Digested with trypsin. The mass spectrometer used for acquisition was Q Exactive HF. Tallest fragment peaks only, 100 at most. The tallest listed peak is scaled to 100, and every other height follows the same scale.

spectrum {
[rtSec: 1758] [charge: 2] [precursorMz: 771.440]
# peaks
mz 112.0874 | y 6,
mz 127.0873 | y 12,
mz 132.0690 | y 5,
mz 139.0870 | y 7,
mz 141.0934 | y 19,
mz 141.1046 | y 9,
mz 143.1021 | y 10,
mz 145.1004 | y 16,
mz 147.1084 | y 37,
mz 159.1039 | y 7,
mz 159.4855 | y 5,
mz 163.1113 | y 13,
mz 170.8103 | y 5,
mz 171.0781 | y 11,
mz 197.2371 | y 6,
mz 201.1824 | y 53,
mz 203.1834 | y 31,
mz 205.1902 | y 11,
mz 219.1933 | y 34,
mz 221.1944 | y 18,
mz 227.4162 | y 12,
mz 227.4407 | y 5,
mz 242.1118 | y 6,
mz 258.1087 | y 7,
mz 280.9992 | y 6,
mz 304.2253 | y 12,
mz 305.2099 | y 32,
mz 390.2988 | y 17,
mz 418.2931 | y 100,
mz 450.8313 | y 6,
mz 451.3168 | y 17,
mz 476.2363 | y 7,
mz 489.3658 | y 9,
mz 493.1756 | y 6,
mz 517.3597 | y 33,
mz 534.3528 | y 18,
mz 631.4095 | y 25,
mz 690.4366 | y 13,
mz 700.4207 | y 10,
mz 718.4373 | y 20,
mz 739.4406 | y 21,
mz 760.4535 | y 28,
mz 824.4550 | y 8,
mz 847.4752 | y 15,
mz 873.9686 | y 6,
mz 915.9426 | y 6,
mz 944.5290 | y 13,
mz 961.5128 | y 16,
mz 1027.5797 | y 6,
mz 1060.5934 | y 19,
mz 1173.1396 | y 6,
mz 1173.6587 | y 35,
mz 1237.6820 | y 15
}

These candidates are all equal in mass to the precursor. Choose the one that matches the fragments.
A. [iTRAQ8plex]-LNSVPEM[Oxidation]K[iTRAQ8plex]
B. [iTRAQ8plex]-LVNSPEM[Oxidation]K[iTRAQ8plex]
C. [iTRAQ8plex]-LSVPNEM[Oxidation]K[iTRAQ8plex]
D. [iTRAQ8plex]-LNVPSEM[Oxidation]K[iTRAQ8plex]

Answer: B
For the b and y ions, the match counts are 5 for A, 7 for B, 3 for C and 4 for D.

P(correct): 99%
Peak annotations: whole tag at 305.21; a1+ at 390.30; b1+ at 418.29; y1+ at 451.32; a2+ at 489.37; b2+ at 517.36; y2-CH4SO+ at 534.35; b3+ at 631.41; b4-H2O+ at 700.42; b4+ at 718.44; precursor-CH4SO++ at 739.44; y4+ at 824.46; y5-CH4SO+ at 847.48; b6+ at 944.53; y7-CH4SO+ at 1060.59